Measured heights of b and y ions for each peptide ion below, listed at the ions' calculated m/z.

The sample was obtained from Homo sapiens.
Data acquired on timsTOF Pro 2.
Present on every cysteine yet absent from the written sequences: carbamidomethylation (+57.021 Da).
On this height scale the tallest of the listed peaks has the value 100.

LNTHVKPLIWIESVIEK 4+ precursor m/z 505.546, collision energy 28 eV
276.155 100 y2
466.241 78 b4
488.308 76 y4
508.816 73 b9 2+
575.340 60 y5
693.404 71 b6
704.383 48 y6
817.467 16 y7
1016.625 16 b9

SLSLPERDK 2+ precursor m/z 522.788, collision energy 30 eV
201.123 18 b2
288.155 7 b3
401.239 7 b4
418.241 10 y3
547.283 16 y4
627.335 9 b6
644.336 100 y5
757.420 2 y6
783.436 7 b7
844.452 12 y7
898.463 2 b8

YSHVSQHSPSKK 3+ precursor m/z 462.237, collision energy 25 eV
388.162 9 b3
420.193 100 b7 2+
449.741 11 y8 2+
459.293 61 y4
499.275 23 y9 2+
546.325 50 y5
567.804 21 y10 2+
574.262 23 b5
611.320 29 y11 2+
683.383 19 y6
702.321 9 b6
839.379 43 b7

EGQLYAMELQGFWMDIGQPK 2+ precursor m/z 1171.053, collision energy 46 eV
315.130 22 b3
429.246 100 y4
591.277 52 b5
657.357 27 y6
662.314 52 b6
788.397 21 y7
922.398 57 b8
1035.482 64 b9
1163.540 49 b10
1178.566 26 y10
1306.625 33 y11
1419.709 25 y12
1679.792 11 y14
1684.750 63 b14

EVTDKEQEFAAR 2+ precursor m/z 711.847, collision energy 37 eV
229.118 17 b2
246.156 38 y2
317.193 17 y3
330.166 28 b3
464.262 37 y4
573.288 8 b5
593.304 30 y5
702.330 22 b6
721.363 24 y6
850.405 100 y7
978.500 61 y8
1093.527 19 y9
1177.537 35 b10
1194.575 33 y10

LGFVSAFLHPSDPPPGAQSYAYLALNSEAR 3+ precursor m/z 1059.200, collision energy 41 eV
318.181 67 b3
417.250 74 b4
554.293 77 y10 2+
576.274 71 y5
689.358 35 y6
722.387 36 b7
760.395 37 y7
810.414 64 b16 2+
845.933 31 b17 2+
873.479 31 y8
904.452 77 y17 2+
909.962 59 b18 2+
952.979 13 y18 2+
953.478 19 b19 2+
972.530 41 b9
1035.010 40 b20 2+
1036.542 29 y9
1070.529 59 b21 2+
1102.535 33 y21 2+
1107.579 100 y10
1152.060 35 b22 2+
1208.602 27 b23 2+
1244.121 13 b24 2+
1270.643 31 y11
1271.642 15 b12
1336.659 50 y25 2+
1357.675 31 y12
1357.684 13 b26 2+
1429.709 15 y27 2+
1465.722 26 b28 2+

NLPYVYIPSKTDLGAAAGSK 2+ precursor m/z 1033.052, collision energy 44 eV
325.187 46 b3
362.203 16 y4
488.250 30 b4
561.299 100 y7
587.319 62 b5
750.382 86 b6
789.410 31 y9
863.466 37 b7
1105.585 59 y12
1202.638 14 y13
1315.722 26 y14
1478.785 30 y15
1577.853 53 y16

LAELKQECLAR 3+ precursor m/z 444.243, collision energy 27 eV
359.240 46 y3
452.737 100 y7 2+
509.279 23 y8 2+
519.271 64 y4
573.800 31 y9 2+
609.319 81 y10 2+
648.313 63 y5
776.372 90 y6
904.467 34 y7
1017.551 11 y8

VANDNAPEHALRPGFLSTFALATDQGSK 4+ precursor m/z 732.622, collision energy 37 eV
285.156 11 b3
419.225 82 y4
519.267 27 y10 2+
534.252 85 y5
585.263 35 b6
635.299 99 y6
706.337 100 y7
795.395 55 b15 2+
811.358 54 b8
819.421 40 y8
820.420 22 y16 2+
851.937 22 b16 2+
890.458 46 y9
895.453 24 b17 2+
945.977 51 b18 2+
948.417 31 b9
990.531 60 y19 2+
1019.454 11 b10
1019.511 83 b19 2+
1037.526 25 y10
1055.029 28 b20 2+
1172.108 49 y22 2+
1207.627 48 y23 2+
1288.639 10 b12

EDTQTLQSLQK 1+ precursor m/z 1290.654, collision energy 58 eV
475.287 43 y4
575.231 22 b5
603.346 51 y5
688.315 25 b6
716.430 88 y6
816.373 47 b7
817.478 100 y7
903.405 51 b8
1046.584 45 y9
1144.548 73 b10

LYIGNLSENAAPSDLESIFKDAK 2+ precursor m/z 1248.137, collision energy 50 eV
447.260 30 b4
608.340 100 y5
674.387 68 b6
1004.505 78 b9
1050.583 43 y9
1075.542 16 b10
1146.579 74 b11
1349.695 18 y12
1420.732 35 y13